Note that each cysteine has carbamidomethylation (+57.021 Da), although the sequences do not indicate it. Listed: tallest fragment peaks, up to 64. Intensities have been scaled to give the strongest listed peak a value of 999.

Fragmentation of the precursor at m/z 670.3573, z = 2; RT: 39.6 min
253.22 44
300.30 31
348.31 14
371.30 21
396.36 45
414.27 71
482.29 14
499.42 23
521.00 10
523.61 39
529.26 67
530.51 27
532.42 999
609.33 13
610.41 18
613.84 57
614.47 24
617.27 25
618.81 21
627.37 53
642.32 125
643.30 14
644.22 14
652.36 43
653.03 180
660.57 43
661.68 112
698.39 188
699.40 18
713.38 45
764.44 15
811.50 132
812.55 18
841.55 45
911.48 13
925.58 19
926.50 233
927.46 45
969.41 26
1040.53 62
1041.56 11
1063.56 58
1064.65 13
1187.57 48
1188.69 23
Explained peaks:
300.30 y2 +FK(+6)
371.30 y3 +A
499.42 y4 +Q
627.37 y5 +Q
698.39 y6 +A
811.50 y7 +I
926.50 y8 +D
1063.56 y9 +H
532.42 y9++
613.84 y10++ +Y
414.27 b3 +LYH
529.26 b4 +D
642.32 b5 +I
713.38 b6 +A
841.55 b7 +Q
969.41 b8 +Q
1040.53 b9 +A
1187.57 b10 +F
661.68 precursor-H2O++
643.30 b5 isotope
699.40 y6 isotope
812.55 y7 isotope
927.46 y8 isotope
1041.56 b9 isotope
1064.65 y9 isotope
1188.69 b10 isotope
Shortlist: {"LYHDIAQQAFK(+6)": "confident, 99%"}
Mods: a heavy SILAC label on K11
Calculated mass: 1338.7028 Da
Precursor mass error: -2.0 ppm
Bonds covered: 10 of 10
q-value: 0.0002
From protein: Eukaryotic translation initiation factor 3 subunit A (Eif3a, P23116)
Position in protein: 173-183
Protein's organism: Mus musculus
Neutral mass: 1338.700 Da

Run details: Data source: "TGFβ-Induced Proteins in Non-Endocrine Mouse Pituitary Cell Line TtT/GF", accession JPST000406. The biological material was derived from Mus musculus. Recorded for this sample: strain: TtT/GF; material: cultured cells; silac mix: vehicle (light) and TGFβ (heavy); fraction: fraction 15. Cleaved with trypsin. What were the spectra measured on? LTQ Orbitrap. Expect fragment mass errors of up to 0.5 m/z.